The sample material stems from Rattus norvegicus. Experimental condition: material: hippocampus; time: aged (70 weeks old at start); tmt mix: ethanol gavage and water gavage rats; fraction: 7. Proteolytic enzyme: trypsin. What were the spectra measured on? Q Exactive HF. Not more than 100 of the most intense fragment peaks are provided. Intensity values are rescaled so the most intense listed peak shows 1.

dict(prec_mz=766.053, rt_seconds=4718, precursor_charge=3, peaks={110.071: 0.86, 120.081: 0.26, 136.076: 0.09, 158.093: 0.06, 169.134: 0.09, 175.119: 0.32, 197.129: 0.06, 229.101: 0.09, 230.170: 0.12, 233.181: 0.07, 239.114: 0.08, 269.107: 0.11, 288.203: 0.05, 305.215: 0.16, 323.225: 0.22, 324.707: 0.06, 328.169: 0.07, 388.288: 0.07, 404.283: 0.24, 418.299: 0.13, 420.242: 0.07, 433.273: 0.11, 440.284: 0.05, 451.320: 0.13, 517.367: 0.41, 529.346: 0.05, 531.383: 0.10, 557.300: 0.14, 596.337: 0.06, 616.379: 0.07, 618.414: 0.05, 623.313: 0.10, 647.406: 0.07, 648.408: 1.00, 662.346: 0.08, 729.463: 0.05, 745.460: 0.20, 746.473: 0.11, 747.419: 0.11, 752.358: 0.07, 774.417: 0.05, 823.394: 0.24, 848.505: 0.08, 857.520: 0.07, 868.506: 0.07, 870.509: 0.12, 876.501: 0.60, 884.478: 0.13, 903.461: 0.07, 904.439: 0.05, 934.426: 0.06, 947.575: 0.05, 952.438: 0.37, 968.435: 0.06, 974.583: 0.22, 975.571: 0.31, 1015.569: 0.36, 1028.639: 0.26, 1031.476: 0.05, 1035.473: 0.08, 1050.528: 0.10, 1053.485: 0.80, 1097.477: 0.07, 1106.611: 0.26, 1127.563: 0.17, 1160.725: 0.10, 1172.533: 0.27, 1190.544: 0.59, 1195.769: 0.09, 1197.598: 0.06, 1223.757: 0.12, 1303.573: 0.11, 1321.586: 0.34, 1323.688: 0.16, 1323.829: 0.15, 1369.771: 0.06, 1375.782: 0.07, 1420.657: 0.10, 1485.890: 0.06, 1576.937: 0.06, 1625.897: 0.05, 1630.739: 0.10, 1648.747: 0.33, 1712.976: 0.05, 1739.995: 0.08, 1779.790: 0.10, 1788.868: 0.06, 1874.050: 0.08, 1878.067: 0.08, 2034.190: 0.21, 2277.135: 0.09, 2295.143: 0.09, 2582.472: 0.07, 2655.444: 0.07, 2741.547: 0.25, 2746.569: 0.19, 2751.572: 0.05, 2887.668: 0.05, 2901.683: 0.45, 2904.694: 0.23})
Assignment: (tmtpro)-VIMPMVMHTEAEDVSFR
ID confidence: 99%
Mods: a TMTpro tag on the N-terminus
Molecular formula: C94[13C]7H163N23[15N]2O29S3
Monoisotopic mass: 2295.1386 Da
Bond coverage: 14 of 16
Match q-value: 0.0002
Measured neutral mass: 2295.137 Da
Stretches of unproven order: V14-F16
Fragment annotation: 110.071 Imm-H; 120.081 Imm-F; 158.093 y1-NH3; 175.119 y1; 229.101 int MP; 239.114 int HT; 269.107 int MH; 305.215 intact tag; 328.169 int PMV; 404.283 b1; 517.367 b2; 623.313 y5; 648.408 b3; 745.460 b4; 752.358 y6; 823.394 y7; 848.505 a5; 876.501 b5; 934.426 y8-H2O; 947.575 a6; 952.438 y8; 975.571 b6; 1035.473 y9-H2O; 1053.485 y9; 1106.611 b7; 1172.533 y10-H2O; 1190.544 y10; 1303.573 y11-H2O; 1321.586 y11; 1420.657 y12; 1630.739 y14-H2O; 1648.747 y14; 1779.790 y15; 1788.868 b13